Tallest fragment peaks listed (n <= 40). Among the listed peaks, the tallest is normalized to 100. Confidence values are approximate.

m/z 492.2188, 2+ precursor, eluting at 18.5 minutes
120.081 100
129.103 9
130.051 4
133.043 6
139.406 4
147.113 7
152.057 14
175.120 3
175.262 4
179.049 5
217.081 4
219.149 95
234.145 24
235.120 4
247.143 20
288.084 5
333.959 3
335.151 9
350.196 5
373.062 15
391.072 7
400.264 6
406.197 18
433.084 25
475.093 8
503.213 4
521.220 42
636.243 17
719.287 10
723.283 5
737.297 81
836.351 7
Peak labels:
ion	m/z
y1 +K	147.113
y2 +S	234.145
y4 +GD	406.197
y5 +N(deam)	521.220
y6 +D	636.243
y7 +T	737.297
y8 +V	836.351
b2 +FV	247.143
y1-H2O	129.103
y5-H2O	503.213
y7-H2O	719.287
a2	219.149
internal TD	217.081
internal DN(deam)G	288.084
immonium F	120.081
Rank 1: FVTDN(deam)GDSK (prob. 99%)
Modifications: deamidation on N5
Molecular formula: C41H62N10O18
Mass error: -1.3 ppm
Intensity explained: 78%
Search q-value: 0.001
Protein: Catalase B (catB, Q877A8)
Neutral mass: 982.423 Da

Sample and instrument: Species listed for the study: Lathyrus oleraceus and Aspergillus oryzae RIB40. The peptides result from digestion with trypsin. Mass spectrometer: Orbitrap Exploris 480.